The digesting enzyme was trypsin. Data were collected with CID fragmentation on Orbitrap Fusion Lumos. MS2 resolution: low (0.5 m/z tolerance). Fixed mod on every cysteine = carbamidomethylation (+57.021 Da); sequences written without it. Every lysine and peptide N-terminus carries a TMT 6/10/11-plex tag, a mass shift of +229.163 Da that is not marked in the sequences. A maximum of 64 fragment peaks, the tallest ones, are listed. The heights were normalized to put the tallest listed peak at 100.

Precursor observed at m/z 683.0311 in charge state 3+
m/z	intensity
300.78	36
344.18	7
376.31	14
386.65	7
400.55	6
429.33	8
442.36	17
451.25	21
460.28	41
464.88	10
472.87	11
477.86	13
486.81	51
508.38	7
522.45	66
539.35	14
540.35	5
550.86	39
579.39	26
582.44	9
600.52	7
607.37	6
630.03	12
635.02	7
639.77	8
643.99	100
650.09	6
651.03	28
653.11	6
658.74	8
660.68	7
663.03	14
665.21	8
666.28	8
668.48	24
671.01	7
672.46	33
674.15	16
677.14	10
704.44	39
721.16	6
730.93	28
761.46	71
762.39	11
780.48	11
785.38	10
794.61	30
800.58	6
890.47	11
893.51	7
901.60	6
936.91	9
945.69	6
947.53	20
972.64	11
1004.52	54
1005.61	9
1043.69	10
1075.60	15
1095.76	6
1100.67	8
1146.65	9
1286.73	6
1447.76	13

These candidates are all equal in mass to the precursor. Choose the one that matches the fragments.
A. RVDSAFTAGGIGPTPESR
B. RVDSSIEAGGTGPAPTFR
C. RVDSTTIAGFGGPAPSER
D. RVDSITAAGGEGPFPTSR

RVDSITAAGGEGPFPTSR, labeled D. Matched fragment ions of the b and y series: 10 for A, 7 for B, 10 for C and 32 for D.

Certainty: 99%
Fragment assignments:
m/z 460.28: y_4
m/z 607.37: y_5
m/z 704.44: y_6
m/z 761.46: y_7
m/z 890.47: y_8
m/z 947.53: y_9
m/z 1004.52: y_10
m/z 1075.60: y_11
m/z 1146.65: y_12
m/z 1447.76: y_15
m/z 600.52: b_3
m/z 300.78: b_3++
m/z 344.18: b_4++
m/z 800.58: b_5
m/z 901.60: b_6
m/z 451.25: b_6++
m/z 972.64: b_7
m/z 486.81: b_7++
m/z 1043.69: b_8
m/z 522.45: b_8++
m/z 1100.67: b_9
m/z 550.86: b_9++
m/z 579.39: b_10++
m/z 1286.73: b_11
m/z 643.99: b_11++
m/z 672.46: b_12++
m/z 721.16: b_13++
m/z 794.61: b_14++
m/z 893.51: b_16++
m/z 936.91: b_17++
m/z 582.44: b_3-H2O
m/z 635.02: b_11-H2O++
m/z 785.38: b_14-H2O++
m/z 442.36: y_4-H2O or b_6-H2O++
m/z 677.14: precursor-H2O+++
m/z 762.39: y_7 M+1
m/z 1005.61: y_10 M+1